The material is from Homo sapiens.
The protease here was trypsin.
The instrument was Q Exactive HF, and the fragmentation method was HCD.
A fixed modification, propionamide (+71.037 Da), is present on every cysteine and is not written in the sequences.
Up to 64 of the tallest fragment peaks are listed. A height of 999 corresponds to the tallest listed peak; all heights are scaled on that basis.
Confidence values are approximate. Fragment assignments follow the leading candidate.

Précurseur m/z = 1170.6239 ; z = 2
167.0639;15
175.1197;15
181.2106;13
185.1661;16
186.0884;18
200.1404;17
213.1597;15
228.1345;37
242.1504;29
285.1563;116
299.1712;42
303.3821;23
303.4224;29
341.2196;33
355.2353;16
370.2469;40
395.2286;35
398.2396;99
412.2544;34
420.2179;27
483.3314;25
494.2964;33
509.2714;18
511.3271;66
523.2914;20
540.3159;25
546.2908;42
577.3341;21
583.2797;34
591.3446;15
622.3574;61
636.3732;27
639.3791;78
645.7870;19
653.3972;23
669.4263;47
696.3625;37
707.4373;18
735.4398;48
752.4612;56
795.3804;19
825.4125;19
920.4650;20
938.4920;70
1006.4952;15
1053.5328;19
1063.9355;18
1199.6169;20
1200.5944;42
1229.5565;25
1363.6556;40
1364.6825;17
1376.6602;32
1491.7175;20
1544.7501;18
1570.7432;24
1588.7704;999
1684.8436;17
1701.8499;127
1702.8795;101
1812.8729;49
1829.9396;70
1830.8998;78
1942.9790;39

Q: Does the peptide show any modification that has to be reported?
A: Modifications to report: none.

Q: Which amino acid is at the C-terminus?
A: R, arginine.

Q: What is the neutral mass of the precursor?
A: Mass (neutral) 2339.233 Da, computed as (m/z − 1.00728) × 2.

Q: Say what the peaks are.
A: 175.1197 [y(1) +R], 420.2179 [y(4) +STG], 583.2797 [y(5) +Y], 696.3625 [y(6) +I], 825.4125 [y(7) +E], 938.4920 [y(8) +L], 1053.5328 [y(9) +D], 1200.5944 [y(10) +F], 1363.6556 [y(11) +Y], 1491.7175 [y(12) +Q], 1588.7704 [y(13) +P], 1701.8499 [y(14) +I], 1829.9396 [y(15) +Q], 1942.9790 [y(16) +L], 285.1563 [b(3) +VAN], 398.2396 [b(4) +L], 511.3271 [b(5) +L], 639.3791 [b(6) +Q], 752.4612 [b(7) +I], 1570.7432 [y(13)-H2O], 1684.8436 [y(14)-NH3], 1812.8729 [y(15)-NH3], 494.2964 [b(5)-NH3], 622.3574 [b(6)-NH3], 735.4398 [b(7)-NH3], 370.2469 [a(4)], 483.3314 [a(5)], 186.0884 [internal-AN], 200.1404 [internal-NL-CO], 228.1345 [internal-NL], 242.1504 [internal-LQ], 299.1712 [internal-ANL], 341.2196 [internal-NLL], 355.2353 [internal-LLQ], 412.2544 [internal-ANLL]

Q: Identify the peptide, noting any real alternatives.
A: VANLLQIPQYFDLEIYSTGR (99%)

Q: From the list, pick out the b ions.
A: b3, b4, b5, b6 and b7.

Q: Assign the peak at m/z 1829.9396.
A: That peak, m/z 1829.9396, is y(15): the last 15 residues (QIPQYFDLEIYSTGR), charge 1+.

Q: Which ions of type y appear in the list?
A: y1, y4, y5, y6, y7, y8, y9, y10, y11, y12, y13, y14, y15 and y16.

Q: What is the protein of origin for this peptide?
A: Cohesin subunit SA-1 (STAG1, Q8WVM7), residues 589 to 608.